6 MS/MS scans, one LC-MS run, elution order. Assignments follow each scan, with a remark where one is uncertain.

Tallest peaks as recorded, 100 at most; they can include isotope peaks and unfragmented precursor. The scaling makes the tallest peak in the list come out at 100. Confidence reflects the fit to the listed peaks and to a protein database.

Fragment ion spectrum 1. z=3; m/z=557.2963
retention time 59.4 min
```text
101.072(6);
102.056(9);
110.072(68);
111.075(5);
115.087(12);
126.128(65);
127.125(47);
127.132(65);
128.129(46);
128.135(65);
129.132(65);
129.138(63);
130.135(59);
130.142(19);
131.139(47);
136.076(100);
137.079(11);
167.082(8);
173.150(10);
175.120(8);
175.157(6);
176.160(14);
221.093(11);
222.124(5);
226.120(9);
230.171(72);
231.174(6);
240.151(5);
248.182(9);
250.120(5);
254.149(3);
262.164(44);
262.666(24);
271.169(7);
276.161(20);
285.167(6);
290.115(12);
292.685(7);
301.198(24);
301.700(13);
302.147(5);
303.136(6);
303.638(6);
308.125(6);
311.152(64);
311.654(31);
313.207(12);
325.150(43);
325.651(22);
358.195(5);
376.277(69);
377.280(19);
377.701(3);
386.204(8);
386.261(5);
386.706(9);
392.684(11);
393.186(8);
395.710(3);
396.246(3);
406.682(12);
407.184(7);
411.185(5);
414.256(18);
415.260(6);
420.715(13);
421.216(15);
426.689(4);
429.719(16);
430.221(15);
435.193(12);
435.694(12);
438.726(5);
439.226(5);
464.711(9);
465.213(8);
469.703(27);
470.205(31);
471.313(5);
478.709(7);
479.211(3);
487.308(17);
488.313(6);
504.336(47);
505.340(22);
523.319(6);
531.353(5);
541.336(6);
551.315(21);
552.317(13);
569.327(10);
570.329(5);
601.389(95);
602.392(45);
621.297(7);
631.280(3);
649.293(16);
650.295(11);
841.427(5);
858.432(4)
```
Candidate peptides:
* [TMT6plex]-T[Phospho]THYGSLPQK[TMT6plex] - high, 98%
Cleavages seen: 8 of 9 | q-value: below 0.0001 | Observed mass: 1668.867 Da | Stretches of unproven order: T2-H3
Matched peaks: 376.277 [y1]; 504.336 [y2]; 601.389 [y3]; 301.198 [y3²⁺]; 411.185 [b1]; 649.293 [b3]; 325.150 [b3²⁺]; 406.682 [b4²⁺]; 435.193 [b5²⁺]; 478.709 [b6²⁺]; 487.308 [y2-NH3]; 292.685 [y3-NH3²⁺]; 414.256 [b2-H3PO4]; 551.315 [b3-H3PO4]; 631.280 [b3-H2O]; 276.161 [b3-H3PO4²⁺]; 386.204 [b5-H3PO4²⁺]; 858.432 [b6-H3PO4]; 429.719 [b6-H3PO4²⁺]; 469.703 [b6-H2O²⁺]; 621.297 [a3]; 221.093 [int(YG)]; 226.120 [int(PQ)]; 290.115 [int(YGS-H2O)]; 308.125 [int(YGS)]; 101.072 [imm. Q]; 110.072 [imm. H]; 136.076 [imm. Y]; 230.171 [cleaved tag]; 126.128 [reporter ion]; 127.125 [reporter ion]; 127.132 [reporter ion]; 128.129 [reporter ion]; 128.135 [reporter ion]; 129.132 [reporter ion]; 129.138 [reporter ion]; 130.135 [reporter ion]; 130.142 [reporter ion]; 131.139 [reporter ion]; 111.075 [imm. H+i]; 137.079 [imm. Y+i]; 231.174 [cleaved tag+i]; 301.700 [y3²⁺+i]; 325.651 [b3²⁺+i]; 377.280 [y1+i]; 407.184 [b4²⁺+i]; 415.260 [b2-H3PO4+i]; 430.221 [b6-H3PO4²⁺+i]; 435.694 [b5²⁺+i]; 470.205 [b6-H2O²⁺+i]; 479.211 [b6²⁺+i]; 488.313 [y2-NH3+i]; 505.340 [y2+i]; 552.317 [b3-H3PO4+i]; 602.392 [y3+i]; 650.295 [b3+i]

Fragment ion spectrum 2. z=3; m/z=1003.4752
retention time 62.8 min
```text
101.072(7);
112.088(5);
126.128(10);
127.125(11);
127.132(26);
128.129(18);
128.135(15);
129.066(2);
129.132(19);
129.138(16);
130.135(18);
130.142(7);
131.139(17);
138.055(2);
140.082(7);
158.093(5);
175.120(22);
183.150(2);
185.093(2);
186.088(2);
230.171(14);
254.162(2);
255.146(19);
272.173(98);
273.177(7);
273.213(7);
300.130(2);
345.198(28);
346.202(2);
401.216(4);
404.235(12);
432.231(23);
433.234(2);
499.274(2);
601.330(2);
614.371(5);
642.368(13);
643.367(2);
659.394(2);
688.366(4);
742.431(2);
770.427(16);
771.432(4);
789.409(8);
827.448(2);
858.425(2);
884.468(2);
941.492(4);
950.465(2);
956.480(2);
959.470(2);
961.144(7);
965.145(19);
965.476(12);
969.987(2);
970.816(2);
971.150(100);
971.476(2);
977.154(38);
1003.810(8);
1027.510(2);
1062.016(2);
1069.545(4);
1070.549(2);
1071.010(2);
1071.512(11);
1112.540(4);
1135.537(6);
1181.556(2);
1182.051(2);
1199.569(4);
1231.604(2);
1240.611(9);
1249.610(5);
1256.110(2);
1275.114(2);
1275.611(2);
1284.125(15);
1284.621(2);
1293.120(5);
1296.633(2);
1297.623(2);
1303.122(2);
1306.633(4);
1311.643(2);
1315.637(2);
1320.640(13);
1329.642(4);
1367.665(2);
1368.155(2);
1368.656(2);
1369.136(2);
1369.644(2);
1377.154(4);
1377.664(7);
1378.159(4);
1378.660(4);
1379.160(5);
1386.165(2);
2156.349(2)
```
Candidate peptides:
* [TMT6plex]-DSPLQGGGQQNSQAGQRNS[Phospho]TSSIEPR - fairly high, 90%
Cleavages seen: 16 of 25 | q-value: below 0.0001 | Observed mass: 3007.404 Da | Stretches of unproven order: P3-L4, Q10-N11, S12-R17, N18-S19, S22-I23
Matched peaks: 175.120 [y1]; 272.173 [y2]; 401.216 [y3]; 601.330 [y5]; 688.366 [y6]; 789.409 [y7]; 345.198 [b1]; 432.231 [b2]; 642.368 [b4]; 770.427 [b5]; 827.448 [b6]; 884.468 [b7]; 941.492 [b8]; 1069.545 [b9]; 1311.643 [b11]; 969.987 [b17²⁺]; 1369.136 [b24²⁺]; 158.093 [y1-NH3]; 254.162 [y2-H2O]; 255.146 [y2-NH3]; 1071.010 [y21-H3PO4²⁺]; 404.235 [a2]; 614.371 [a4]; 742.431 [a5]; 970.816 [parent-H3PO4³⁺]; 129.066 [int(AG)]; 185.093 [int(SP)]; 186.088 [int(QG)]; 300.130 [int(QGGG)]; 101.072 [imm. Q]; 112.088 [imm. R-NH3]; 230.171 [cleaved tag]; 126.128 [reporter ion]; 127.125 [reporter ion]; 127.132 [reporter ion]; 128.129 [reporter ion]; 128.135 [reporter ion]; 129.132 [reporter ion]; 129.138 [reporter ion]; 130.135 [reporter ion]; 130.142 [reporter ion]; 131.139 [reporter ion]; 273.177 [y2+i]; 346.202 [b1+i]; 433.234 [b2+i]; 643.367 [b4+i]; 771.432 [b5+i]; 1070.549 [b9+i]; 1369.644 [b24²⁺+i]

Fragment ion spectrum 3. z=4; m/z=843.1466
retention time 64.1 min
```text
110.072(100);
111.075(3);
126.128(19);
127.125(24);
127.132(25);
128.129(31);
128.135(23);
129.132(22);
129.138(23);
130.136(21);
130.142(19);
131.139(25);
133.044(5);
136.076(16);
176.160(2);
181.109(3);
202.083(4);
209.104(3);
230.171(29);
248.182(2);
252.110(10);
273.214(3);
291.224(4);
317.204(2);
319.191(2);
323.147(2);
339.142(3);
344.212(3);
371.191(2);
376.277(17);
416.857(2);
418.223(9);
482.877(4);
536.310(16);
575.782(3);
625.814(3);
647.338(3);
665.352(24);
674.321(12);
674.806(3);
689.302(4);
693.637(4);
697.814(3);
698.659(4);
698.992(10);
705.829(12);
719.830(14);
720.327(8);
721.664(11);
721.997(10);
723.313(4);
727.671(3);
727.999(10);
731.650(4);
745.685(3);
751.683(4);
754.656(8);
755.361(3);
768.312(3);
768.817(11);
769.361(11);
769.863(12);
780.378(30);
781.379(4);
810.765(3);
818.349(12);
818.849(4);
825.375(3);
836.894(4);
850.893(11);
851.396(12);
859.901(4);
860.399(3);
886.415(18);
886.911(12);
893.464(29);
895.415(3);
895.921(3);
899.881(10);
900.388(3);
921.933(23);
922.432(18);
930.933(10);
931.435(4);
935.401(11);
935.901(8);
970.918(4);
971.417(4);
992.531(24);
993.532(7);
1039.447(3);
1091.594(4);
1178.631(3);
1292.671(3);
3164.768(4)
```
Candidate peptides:
* [TMT6plex]-NHRES[Phospho]NSNQC[Carbamidomethyl]VYAAHNSVVIDEC[Carbamidomethyl]K[TMT6plex] - fairly high, 95%
Cleavages seen: 16 of 23 | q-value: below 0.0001 | Observed mass: 3368.557 Da | Stretches of unproven order: H2-R3, E4-C10
Matched peaks: 376.277 [y1]; 536.310 [y2]; 665.352 [y3]; 780.378 [y4]; 893.464 [y5]; 992.531 [y6]; 1091.594 [y7]; 1178.631 [y8]; 1292.671 [y9]; 344.212 [b1]; 319.191 [b3²⁺]; 768.817 [b10²⁺]; 818.349 [b11²⁺]; 899.881 [b12²⁺]; 935.401 [b13²⁺]; 970.918 [b14²⁺]; 1039.447 [b15²⁺]; 647.338 [y3-H2O]; 418.223 [b5-H3PO4²⁺]; 575.782 [b8-H3PO4²⁺]; 719.830 [b10-H3PO4²⁺]; 769.361 [b11-H3PO4²⁺]; 850.893 [b12-H3PO4²⁺]; 886.415 [b13-H3PO4²⁺]; 921.933 [b14-H3PO4²⁺]; 181.109 [int(AH-CO)]; 202.083 [int(NS)]; 209.104 [int(AH)]; 252.110 [int(HN)]; 323.147 [int(AHN)]; 339.142 [int(HNS)]; 110.072 [imm. H]; 133.044 [imm. C(cam)]; 136.076 [imm. Y]; 230.171 [cleaved tag]; 126.128 [reporter ion]; 127.125 [reporter ion]; 127.132 [reporter ion]; 128.129 [reporter ion]; 128.135 [reporter ion]; 129.132 [reporter ion]; 129.138 [reporter ion]; 130.136 [reporter ion]; 130.142 [reporter ion]; 131.139 [reporter ion]; 111.075 [imm. H+i]; 720.327 [b10-H3PO4²⁺+i]; 769.863 [b11-H3PO4²⁺+i]; 781.379 [y4+i]; 818.849 [b11²⁺+i]; 851.396 [b12-H3PO4²⁺+i]; 886.911 [b13-H3PO4²⁺+i]; 900.388 [b12²⁺+i]; 922.432 [b14-H3PO4²⁺+i]; 935.901 [b13²⁺+i]; 971.417 [b14²⁺+i]; 993.532 [y6+i]

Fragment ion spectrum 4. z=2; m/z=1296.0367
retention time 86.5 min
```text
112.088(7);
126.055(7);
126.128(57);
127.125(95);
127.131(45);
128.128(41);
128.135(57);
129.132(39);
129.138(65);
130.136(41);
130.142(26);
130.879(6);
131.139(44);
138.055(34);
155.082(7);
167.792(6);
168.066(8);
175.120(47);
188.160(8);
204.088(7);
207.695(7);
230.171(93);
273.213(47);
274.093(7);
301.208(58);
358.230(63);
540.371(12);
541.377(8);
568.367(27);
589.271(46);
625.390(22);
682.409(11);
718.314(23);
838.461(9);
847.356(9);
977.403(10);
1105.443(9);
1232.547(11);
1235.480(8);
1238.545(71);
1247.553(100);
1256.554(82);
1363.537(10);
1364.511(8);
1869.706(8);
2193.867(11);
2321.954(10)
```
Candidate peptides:
* [TMT6plex]-AGPLGGS[Phospho]SYEEEEEEEGGGGGER - low, 50%
* [TMT6plex]-AGPLGGSS[Phospho]YEEEEEEEGGGGGER - low, 45%
* [TMT6plex]-AGPLGGSSY[Phospho]EEEEEEEGGGGGER - very low, 5%
Positional isomers that this scan does not fully resolve.
Observed mass: 2590.059 Da
Matched peaks (first sequence): 175.120 [y1]; 589.271 [y7]; 718.314 [y8]; 847.356 [y9]; 1105.443 [y11]; 1363.537 [y13]; 301.208 [b1]; 358.230 [b2]; 568.367 [b4]; 625.390 [b5]; 682.409 [b6]; 838.461 [b8-H3PO4]; 273.213 [a1]; 540.371 [a4]; 155.082 [int(GP)]; 112.088 [imm. R-NH3]; 230.171 [cleaved tag]; 126.128 [reporter ion]; 127.125 [reporter ion]; 127.131 [reporter ion]; 128.128 [reporter ion]; 128.135 [reporter ion]; 129.132 [reporter ion]; 129.138 [reporter ion]; 130.136 [reporter ion]; 130.142 [reporter ion]; 131.139 [reporter ion]; 541.377 [a4+i]

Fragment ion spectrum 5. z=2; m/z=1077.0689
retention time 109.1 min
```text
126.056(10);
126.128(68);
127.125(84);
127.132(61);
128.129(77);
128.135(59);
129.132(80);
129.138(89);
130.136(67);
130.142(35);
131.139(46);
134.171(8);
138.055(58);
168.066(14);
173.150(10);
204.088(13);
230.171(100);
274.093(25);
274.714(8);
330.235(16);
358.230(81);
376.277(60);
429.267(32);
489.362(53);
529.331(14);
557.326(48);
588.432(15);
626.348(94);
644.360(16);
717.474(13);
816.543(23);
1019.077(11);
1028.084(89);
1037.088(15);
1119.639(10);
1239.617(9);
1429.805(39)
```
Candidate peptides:
* [TMT6plex]-QAQS[Phospho]PGGVSSEVEVLK[TMT6plex] - fairly high, 85%
* [TMT6plex]-QAQSPGGVS[Phospho]SEVEVLK[TMT6plex] - very low, 5%
* [TMT6plex]-QAQSPGGVSS[Phospho]EVEVLK[TMT6plex] - very low, 5%
Positional isomers that this scan does not fully resolve.
Cleavages seen: 10 of 15 | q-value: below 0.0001 | Observed mass: 2152.123 Da | Stretches of unproven order: P5-V8, S9-E11
Matched peaks (first sequence): 376.277 [y1]; 489.362 [y2]; 588.432 [y3]; 717.474 [y4]; 816.543 [y5]; 1119.639 [y8]; 1429.805 [y12]; 358.230 [b1]; 429.267 [b2]; 557.326 [b3]; 626.348 [b4-H3PO4]; 1239.617 [b11-H3PO4]; 330.235 [a1]; 529.331 [a3]; 1028.084 [parent-H3PO4²⁺]; 230.171 [cleaved tag]; 126.128 [reporter ion]; 127.125 [reporter ion]; 127.132 [reporter ion]; 128.129 [reporter ion]; 128.135 [reporter ion]; 129.132 [reporter ion]; 129.138 [reporter ion]; 130.136 [reporter ion]; 130.142 [reporter ion]; 131.139 [reporter ion]

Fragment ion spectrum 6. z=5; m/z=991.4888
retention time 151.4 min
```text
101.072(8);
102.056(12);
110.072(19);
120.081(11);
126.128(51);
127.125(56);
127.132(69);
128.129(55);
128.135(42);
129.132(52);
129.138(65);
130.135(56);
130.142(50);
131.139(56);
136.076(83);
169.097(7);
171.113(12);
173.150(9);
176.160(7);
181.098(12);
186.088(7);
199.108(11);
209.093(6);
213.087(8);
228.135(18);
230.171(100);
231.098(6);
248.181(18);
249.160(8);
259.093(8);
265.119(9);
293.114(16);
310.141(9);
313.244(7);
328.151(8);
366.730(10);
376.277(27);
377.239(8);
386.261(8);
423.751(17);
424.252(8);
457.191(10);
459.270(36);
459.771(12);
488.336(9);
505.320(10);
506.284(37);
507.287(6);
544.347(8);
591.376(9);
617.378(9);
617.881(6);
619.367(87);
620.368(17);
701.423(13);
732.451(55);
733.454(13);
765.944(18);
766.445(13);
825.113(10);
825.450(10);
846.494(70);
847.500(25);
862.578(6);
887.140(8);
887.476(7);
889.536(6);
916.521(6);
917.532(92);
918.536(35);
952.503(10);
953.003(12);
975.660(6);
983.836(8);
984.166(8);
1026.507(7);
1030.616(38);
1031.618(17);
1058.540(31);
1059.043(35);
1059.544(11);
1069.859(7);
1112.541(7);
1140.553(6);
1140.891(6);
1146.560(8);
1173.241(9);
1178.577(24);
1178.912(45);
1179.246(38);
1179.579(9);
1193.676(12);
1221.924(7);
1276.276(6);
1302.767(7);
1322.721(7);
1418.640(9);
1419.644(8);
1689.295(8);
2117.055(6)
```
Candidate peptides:
* [TMT6plex]-FEIINAIYEPTEEEC[Carbamidomethyl]EWK[TMT6plex]PDEEDEVS[Phospho]EELK[TMT6plex]EK[TMT6plex] - high, 99%
Cleavages seen: 14 of 31 | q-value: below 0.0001 | Observed mass: 4952.408 Da | Stretches of unproven order: P10-S26
Matched peaks: 376.277 [y1]; 505.320 [y2]; 862.578 [y3]; 975.660 [y4]; 488.336 [y4²⁺]; 617.378 [y6²⁺]; 377.239 [b1]; 506.284 [b2]; 619.367 [b3]; 732.451 [b4]; 846.494 [b5]; 917.532 [b6]; 1030.616 [b7]; 1193.676 [b8]; 1322.721 [b9]; 544.347 [y5-NH3²⁺]; 1302.767 [y7-H3PO4]; 701.423 [y8-H3PO4²⁺]; 765.944 [y9-H3PO4²⁺]; 952.503 [y12-H3PO4²⁺]; 1058.540 [y14-H3PO4²⁺]; 591.376 [a3]; 889.536 [a6]; 171.113 [int(PT-CO)]; 181.098 [int(PT-H2O)]; 186.088 [int(NA)]; 199.108 [int(PT)]; 213.087 [int(PD)]; 228.135 [int(IN)]; 231.098 [int(TE)]; 259.093 [int(EE)]; 265.119 [int(YE-CO)]; 293.114 [int(YE)]; 310.141 [int(EPT-H2O)]; 328.151 [int(EPT)]; 457.191 [int(EPTE)]; 102.056 [imm. E]; 120.081 [imm. F]; 136.076 [imm. Y]; 230.171 [cleaved tag]; 126.128 [reporter ion]; 127.125 [reporter ion]; 127.132 [reporter ion]; 128.129 [reporter ion]; 128.135 [reporter ion]; 129.132 [reporter ion]; 129.138 [reporter ion]; 130.135 [reporter ion]; 130.142 [reporter ion]; 131.139 [reporter ion]; 507.287 [b2+i]; 617.881 [y6²⁺+i]; 620.368 [b3+i]; 733.454 [b4+i]; 766.445 [y9-H3PO4²⁺+i]; 847.500 [b5+i]; 918.536 [b6+i]; 953.003 [y12-H3PO4²⁺+i]; 1031.618 [b7+i]; 1059.043 [y14-H3PO4²⁺+i]; 1059.544 [y14-H3PO4²⁺+2i]

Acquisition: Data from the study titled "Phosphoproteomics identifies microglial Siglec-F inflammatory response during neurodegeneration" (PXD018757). Organism: Mus musculus. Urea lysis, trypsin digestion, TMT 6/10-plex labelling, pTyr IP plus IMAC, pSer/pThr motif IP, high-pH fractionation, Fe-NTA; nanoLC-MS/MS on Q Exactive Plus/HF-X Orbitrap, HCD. The sample: method: TMT labelled, phosphopeptide enrichment, LC-MS/MS. Digestion of the proteins employed trypsin. Fragmentation | HCD.